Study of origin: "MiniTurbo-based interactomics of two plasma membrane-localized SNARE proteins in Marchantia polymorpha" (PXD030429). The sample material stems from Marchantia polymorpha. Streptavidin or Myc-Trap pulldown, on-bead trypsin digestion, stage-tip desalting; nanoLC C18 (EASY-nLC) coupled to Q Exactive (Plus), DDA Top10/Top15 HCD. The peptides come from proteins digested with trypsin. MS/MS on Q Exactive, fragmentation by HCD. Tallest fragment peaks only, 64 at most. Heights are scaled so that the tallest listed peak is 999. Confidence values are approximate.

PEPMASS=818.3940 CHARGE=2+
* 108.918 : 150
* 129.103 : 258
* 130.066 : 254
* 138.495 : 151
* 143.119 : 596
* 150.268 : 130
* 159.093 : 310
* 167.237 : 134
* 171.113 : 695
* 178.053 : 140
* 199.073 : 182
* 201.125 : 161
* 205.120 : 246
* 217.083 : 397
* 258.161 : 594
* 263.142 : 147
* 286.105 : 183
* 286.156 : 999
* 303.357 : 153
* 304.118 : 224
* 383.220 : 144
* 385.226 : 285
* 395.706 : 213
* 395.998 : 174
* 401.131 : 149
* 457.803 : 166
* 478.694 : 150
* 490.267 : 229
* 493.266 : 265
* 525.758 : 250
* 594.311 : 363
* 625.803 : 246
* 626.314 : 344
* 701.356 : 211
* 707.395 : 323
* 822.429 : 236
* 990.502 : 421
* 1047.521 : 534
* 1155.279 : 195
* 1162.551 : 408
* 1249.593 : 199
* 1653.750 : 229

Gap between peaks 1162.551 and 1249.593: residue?
The observed gap, 87.042, agrees with the residue mass of serine (S), 87.032.

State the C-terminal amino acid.
K, that is, lysine.

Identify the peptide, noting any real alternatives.
AVSESDGPADLTSTSAK (prob. 90%)

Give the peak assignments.
b_2 171.113; a_2 143.119; y_11 1047.521; y_10 990.502; y_12 1162.551; y_6 594.311; y_7 707.395; y_5 493.266; y_1-H2O 129.103; y_8 822.429; y_13 1249.593; y_2-NH3 201.125

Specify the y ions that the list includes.
y5, y6, y7, y8, y10, y11, y12 and y13.